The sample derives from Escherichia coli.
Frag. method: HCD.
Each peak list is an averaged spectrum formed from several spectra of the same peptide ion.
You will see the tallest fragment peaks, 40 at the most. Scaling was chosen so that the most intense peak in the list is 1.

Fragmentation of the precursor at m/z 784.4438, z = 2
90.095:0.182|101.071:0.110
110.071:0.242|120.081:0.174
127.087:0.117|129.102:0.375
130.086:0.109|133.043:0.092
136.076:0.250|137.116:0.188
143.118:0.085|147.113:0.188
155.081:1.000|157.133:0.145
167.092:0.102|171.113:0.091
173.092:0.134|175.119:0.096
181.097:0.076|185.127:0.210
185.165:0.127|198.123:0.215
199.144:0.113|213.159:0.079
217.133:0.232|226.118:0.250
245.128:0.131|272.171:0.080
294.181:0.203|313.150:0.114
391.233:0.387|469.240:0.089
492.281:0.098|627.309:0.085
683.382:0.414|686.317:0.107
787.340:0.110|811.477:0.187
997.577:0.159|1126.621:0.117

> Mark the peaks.
y1+ at 175.119; y6+ at 683.382; y7+ at 811.477; y9+ at 997.577; y10+ at 1126.621; b2+ at 185.127; a2+ at 157.133; imm Q at 101.071

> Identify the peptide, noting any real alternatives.
ALSGLESVKPSQVPR - almost certain, 99%